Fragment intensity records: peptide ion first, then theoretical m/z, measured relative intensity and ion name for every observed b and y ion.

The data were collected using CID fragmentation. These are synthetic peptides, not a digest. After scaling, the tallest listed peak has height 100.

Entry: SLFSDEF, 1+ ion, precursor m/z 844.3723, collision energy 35
295.129	1	y2
348.192	8	b3
410.156	2	y3
435.224	6	b4
497.188	15	y4
550.251	32	b5
644.256	59	y5
679.293	100	b6

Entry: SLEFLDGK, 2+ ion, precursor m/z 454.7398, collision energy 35
201.123	35	b2
204.134	5	y2
319.161	7	y3
330.166	11	b3
354.682	1	y6++
411.224	2	y7++
432.245	8	y4
477.234	3	b4
579.314	29	y5
590.318	3	b5
705.345	4	b6
708.356	100	y6

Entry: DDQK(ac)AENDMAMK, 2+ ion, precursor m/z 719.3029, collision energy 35
231.061	1	b2
278.153	12	y2
349.190	17	y3
359.120	11	b3
455.194	2	y8++
480.231	10	y4
529.225	55	b4
540.247	3	y9++
545.211	1	b9++
580.730	1	b10++
595.258	28	y5
600.262	28	b5
604.276	26	y10++
646.250	11	b11++
661.789	13	y11++
709.301	64	y6
729.305	8	b6
838.343	64	y7
843.348	6	b7
909.380	100	y8
958.375	6	b8
1079.486	32	y9
1089.415	12	b9
1160.452	15	b10
1291.493	22	b11

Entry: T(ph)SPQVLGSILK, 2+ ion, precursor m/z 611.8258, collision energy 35
259.171	1	y5++
260.197	8	y2
269.053	4	b2
315.713	3	y6++
365.247	2	y7++
366.106	6	b3
373.281	7	y3
429.276	2	y8++
460.313	26	y4
477.803	100	y9++
494.165	3	b4
517.334	69	y5
521.319	11	y10++
593.233	41	b5
630.419	38	y6
706.317	17	b6
729.487	7	y7
763.339	2	b7
850.371	2	b8
857.545	18	y8
954.598	32	y9
963.455	3	b9
1041.630	11	y10
1076.539	5	b10